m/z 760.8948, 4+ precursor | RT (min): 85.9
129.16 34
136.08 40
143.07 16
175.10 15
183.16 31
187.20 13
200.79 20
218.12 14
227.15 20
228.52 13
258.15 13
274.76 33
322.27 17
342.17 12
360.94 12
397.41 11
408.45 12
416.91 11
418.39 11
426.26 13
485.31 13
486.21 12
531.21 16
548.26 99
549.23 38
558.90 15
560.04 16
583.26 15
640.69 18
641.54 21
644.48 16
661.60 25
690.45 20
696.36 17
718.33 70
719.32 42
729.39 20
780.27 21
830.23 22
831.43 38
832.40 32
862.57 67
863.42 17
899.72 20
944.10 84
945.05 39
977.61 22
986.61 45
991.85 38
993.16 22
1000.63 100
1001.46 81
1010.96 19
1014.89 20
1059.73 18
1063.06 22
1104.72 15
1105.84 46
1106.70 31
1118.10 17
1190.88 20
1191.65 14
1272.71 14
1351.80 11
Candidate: KVEQMIANDNSLNHEYLPILGLPEFR
Reliability: probable, 90%
Competing matches: none in contention
Modifications: none
Theoretical neutral mass: 3039.5488 Da
Share of listed intensity explained: 44%
Species: Xenopus laevis
Precursor neutral mass: 3039.550 Da
Order not shown by the fragments: K1-Q4, M5-E15, P18-I19, P23-E24
Marked peaks:
| m/z | ion |
|---|---|
| 1000.63 | b17++ |
| 548.26 | y4 |
| 944.10 | b16++ |
| 718.33 | y6 |
| 862.57 | b15++ |
| 1105.84 | b19++ |
| 719.32 | y6 13C |
| 136.08 | imm Y |
| 831.43 | y7 |
| 549.23 | y4 13C |
| 274.76 | y4++ |
| 729.39 | b6 or b13++ |
| 1190.88 | b21++ |
| 322.27 | y2 |
| 531.21 | y4-NH3 |
| 175.10 | y1 |
| 485.31 | b4 |

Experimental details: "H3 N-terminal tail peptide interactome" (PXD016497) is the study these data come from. In terms of species, the sample is from Xenopus laevis. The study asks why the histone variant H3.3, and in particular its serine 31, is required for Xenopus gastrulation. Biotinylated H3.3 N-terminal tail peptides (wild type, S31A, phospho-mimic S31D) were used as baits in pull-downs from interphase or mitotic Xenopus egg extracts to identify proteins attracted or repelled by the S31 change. Sample conditions: material: egg extract; extract: biotinylated H3.3 N-terminal tail peptide pull-down, streptavidin beads. Proteolysis was carried out with trypsin. MS2 spectra: HCD, acquired on Orbitrap Fusion. MS2 resolution: low (0.5 m/z tolerance).